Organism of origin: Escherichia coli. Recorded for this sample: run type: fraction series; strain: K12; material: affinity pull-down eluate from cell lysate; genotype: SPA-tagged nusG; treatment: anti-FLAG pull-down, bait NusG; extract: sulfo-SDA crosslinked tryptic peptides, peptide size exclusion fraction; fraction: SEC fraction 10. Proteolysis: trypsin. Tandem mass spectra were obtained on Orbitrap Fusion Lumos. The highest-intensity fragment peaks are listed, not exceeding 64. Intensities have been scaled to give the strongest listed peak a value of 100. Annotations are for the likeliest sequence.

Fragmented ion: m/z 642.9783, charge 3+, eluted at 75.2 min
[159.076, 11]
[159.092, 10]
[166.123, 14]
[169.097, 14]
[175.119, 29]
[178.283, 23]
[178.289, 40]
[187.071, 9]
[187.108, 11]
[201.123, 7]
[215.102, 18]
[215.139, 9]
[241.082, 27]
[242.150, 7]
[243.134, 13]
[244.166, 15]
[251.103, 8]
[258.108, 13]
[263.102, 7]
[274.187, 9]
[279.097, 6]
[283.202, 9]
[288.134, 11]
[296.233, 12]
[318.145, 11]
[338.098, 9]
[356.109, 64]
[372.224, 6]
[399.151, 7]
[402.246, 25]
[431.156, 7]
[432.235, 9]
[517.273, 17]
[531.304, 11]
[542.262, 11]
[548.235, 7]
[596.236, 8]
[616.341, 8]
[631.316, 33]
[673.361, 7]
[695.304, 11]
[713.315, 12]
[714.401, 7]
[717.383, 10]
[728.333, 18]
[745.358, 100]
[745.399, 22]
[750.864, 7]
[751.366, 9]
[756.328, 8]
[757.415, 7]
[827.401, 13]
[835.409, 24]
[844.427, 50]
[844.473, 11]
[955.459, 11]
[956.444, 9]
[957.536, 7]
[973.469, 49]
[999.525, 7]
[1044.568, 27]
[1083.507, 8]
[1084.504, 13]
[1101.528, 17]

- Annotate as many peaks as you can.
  {"y1": 175.119, "y2": 274.187, "y3": 402.246, "y4": 517.273, "y5": 631.316, "y6": 745.358, "y7": 844.427, "y8": 973.469, "y9": 1101.528, "b2": 215.102, "b6": 713.315, "b9": 1083.507, "y6-NH3": 728.333, "y7-NH3": 827.401, "y8-H2O": 955.459, "y8-NH3": 956.444, "y9-NH3": 1084.504, "y9-H2O^2": 542.262, "b5-H2O": 548.235, "b6-H2O": 695.304, "a2": 187.108, "internal LQ": 242.150, "internal YS": 251.103, "internal QE": 258.108, "internal DY": 279.097}

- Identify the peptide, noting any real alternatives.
  #1 VDYSTFLQEVNNDQVR (confident, 99%)

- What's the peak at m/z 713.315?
  The signal at m/z 713.315 is annotated b6: the first 6 residues (VDYSTF), charge 1+.

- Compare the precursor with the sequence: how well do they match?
  That is an error of +0.6 ppm, since the calculated m/z is 642.9779.

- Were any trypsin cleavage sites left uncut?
  Zero missed sites.

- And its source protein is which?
  ATP-dependent zinc metalloprotease FtsH (ftsH, Q8X9L0), residues 32 to 47.